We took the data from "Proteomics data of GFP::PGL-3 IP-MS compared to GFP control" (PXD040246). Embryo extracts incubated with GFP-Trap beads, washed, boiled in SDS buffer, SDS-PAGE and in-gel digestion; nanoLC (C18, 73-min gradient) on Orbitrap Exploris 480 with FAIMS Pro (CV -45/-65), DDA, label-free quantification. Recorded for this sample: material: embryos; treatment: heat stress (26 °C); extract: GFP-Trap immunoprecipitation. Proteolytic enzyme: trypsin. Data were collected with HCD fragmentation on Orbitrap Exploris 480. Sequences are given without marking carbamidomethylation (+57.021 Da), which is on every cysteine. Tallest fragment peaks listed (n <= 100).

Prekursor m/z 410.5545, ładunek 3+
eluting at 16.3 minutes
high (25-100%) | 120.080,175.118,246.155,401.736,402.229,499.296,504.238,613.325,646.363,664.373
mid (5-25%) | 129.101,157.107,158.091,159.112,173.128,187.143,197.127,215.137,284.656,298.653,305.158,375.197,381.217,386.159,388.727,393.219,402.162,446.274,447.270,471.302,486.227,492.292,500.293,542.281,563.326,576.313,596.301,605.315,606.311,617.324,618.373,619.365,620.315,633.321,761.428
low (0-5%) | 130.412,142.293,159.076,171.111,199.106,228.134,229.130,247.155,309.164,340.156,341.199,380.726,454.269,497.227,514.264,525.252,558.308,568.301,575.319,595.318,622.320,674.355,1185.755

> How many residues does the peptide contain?
Number of residues: 11.

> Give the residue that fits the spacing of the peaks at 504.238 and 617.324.
The spacing comes out at 113.086. That corresponds to leucine or isoleucine (L/I), residue mass 113.084.

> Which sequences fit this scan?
{"VKAENALEEAR": "99%"}

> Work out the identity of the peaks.
157.11: y1-H2O; 158.09: y1-NH3; 175.12: y1; 229.13: y2-NH3; 246.16: y2; 298.65: b6-NH3++; 309.16: y5++; 375.20: y3; 486.23: y4-H2O; 504.24: y4; 595.32: b6-H2O; 596.30: b6-NH3; 613.33: b6; 617.32: y5

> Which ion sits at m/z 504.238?
mz=504.238; ion=y4; description=the last 4 residues (EEAR), charge 1+